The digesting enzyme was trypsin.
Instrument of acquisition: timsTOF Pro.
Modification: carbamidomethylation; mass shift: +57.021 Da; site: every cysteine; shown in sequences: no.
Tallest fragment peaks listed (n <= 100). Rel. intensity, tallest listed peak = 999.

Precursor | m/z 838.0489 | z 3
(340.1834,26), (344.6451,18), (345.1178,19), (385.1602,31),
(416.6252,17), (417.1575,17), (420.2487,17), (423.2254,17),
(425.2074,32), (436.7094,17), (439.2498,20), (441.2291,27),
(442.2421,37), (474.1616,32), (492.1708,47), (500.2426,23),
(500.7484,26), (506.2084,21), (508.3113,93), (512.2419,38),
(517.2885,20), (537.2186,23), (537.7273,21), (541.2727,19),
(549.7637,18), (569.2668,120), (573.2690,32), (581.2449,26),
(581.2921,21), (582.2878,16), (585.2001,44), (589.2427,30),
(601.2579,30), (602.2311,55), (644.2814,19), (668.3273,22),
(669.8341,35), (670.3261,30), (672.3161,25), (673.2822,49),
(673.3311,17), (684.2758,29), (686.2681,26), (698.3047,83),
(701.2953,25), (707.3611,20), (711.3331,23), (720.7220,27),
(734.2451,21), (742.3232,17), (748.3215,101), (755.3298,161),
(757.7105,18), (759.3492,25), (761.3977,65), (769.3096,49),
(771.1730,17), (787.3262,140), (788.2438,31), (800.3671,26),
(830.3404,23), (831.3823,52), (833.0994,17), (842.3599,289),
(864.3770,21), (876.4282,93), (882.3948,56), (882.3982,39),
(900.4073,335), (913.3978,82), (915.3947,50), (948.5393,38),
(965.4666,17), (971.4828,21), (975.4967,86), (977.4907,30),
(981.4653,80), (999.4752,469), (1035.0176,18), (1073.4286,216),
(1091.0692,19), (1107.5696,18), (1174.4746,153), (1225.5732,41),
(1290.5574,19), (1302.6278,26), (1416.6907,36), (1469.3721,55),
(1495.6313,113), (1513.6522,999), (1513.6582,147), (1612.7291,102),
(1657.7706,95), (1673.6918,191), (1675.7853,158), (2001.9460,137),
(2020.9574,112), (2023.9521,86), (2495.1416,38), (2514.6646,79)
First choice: CTTEPPTIVPELTCASGEGSSYR
Reliability: high
PTMs: only the fixed ones
Calculated monoisotopic mass: 2511.1258 Da
Neutral mass: 2511.125 Da
Stretches of unproven order: C1-E4, P5-T7, P10-E11, S21-R23
Annotation:
internal PEL: 340.1834
b3-H2O: 345.1178
y3: 425.2074
internal IVPE: 439.2498
internal PELT: 441.2291
b4-H2O: 474.1616
b4: 492.1708
internal PPTIV: 508.3113
y4: 512.2419
y10 2+: 537.2186
y5: 569.2668
y12 2+: 644.2814
y6: 698.3047
y14-H2O 2+: 748.3215
y7: 755.3298
b7-H2O: 769.3096
b7: 787.3262
y8: 842.3599
b8-H2O: 882.3982
b8: 900.4073
y9: 913.3978
a9: 971.4828
b9-H2O: 981.4653
b9: 999.4752
y10: 1073.4286
y11: 1174.4746
b11: 1225.5732
y14-H2O: 1495.6313
y14: 1513.6582
y15: 1612.7291
y19: 2020.9574
Probable co-eluting peptide: CVNNNVVDPFCLPK, 2+, precursor 838.40. Ions: b5 602.2311, y6 761.3977, b7 800.3671, y7 876.4282, b8 915.3947, y8 975.4967, y12 1416.6907